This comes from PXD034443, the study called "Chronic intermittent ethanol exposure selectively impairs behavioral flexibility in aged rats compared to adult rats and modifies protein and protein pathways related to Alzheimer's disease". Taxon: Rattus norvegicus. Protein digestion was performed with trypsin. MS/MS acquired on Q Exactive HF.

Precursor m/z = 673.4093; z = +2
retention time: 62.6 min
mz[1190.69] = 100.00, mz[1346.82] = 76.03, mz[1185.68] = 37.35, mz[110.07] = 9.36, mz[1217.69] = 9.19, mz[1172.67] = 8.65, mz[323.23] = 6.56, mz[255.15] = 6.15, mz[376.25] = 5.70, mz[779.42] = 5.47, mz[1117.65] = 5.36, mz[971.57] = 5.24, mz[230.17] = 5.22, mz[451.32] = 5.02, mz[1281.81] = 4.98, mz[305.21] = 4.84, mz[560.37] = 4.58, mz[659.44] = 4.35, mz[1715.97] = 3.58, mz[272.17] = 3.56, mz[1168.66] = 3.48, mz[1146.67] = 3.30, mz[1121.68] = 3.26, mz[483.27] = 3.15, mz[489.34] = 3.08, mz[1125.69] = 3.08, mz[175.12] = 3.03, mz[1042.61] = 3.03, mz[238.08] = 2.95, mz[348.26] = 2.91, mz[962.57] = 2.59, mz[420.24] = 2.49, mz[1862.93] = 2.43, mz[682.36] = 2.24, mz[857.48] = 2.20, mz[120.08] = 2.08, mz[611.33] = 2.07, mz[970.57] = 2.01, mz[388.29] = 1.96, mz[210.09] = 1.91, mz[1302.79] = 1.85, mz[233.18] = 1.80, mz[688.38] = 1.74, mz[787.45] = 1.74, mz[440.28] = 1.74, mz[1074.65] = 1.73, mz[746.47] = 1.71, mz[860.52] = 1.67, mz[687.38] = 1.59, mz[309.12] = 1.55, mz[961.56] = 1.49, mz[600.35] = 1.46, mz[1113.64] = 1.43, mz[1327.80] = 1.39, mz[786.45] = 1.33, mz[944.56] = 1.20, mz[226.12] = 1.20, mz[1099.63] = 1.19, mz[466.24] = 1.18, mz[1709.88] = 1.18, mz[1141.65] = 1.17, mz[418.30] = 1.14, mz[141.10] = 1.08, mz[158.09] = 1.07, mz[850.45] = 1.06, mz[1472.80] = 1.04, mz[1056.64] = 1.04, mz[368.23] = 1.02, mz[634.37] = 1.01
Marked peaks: 175.12 -> y1; 272.17 -> y2; 600.35 -> y6; 687.38 -> y7; 786.45 -> y8; 857.48 -> y9; 970.57 -> y10; 376.25 -> b1; 489.34 -> b2; 560.37 -> b3; 659.44 -> b4; 746.47 -> b5; 860.52 -> b7; 961.56 -> b8; 1074.65 -> b9; 158.09 -> y1-NH3; 255.15 -> y2-NH3; 368.23 -> y3-NH3; 420.24 -> y9-H2O++; 1056.64 -> b9-H2O; 348.26 -> a1; 305.21 -> tag ion
Ranking:
* [TMTpro]-ALAVSGGTLPR (90%)
Molecular formula: C53[13C]7H105N15[15N]2O17
Calculated monoisotopic mass: 1344.8050 Da
Precursor error: -0.7 ppm
Organism: Rattus norvegicus
Order taken from the database: none